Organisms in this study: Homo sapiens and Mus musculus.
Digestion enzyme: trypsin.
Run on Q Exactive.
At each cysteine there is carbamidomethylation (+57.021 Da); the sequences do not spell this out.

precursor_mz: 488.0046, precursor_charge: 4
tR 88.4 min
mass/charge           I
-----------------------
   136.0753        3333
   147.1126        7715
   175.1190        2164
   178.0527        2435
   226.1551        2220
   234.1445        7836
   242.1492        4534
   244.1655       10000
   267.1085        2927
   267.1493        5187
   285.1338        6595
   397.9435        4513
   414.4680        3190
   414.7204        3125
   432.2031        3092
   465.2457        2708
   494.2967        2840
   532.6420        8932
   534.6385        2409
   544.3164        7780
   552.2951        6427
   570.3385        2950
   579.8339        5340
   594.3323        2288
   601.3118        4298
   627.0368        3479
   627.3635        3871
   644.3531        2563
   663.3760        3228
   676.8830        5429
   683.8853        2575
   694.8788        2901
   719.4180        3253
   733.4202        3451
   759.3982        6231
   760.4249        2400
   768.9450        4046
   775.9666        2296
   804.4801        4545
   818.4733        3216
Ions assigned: y1+ +K (147.1126), y2+ +S (234.1445), y4+ +FL (494.2967), y9++ (544.3164), y10++ +A (579.8339), y11++ +E (644.3531), y12++ +T (694.8788), y13++ +E (759.3982), y14++++ +H (414.4680), y15+++ +F (601.3118), b3+ +FFH (432.2031), a2+ (267.1493), internal PRPKD (594.3323), y14++++ iso1 (414.7204)
Proposed peptides:
1. FFHETEAPRPKDFLSK: very strong, 99%
PTMs: none
Theoretical neutral mass: 1947.9843 Da
Mass error: +2.6 ppm
Cleavages seen: 10 of 15
Protein: NADH dehydrogenase [ubiquinone] 1 alpha subcomplex subunit 6 (NDUFA6, P56556)
Taxon: Homo sapiens
Order not shown by the fragments: P8-D12, F13-L14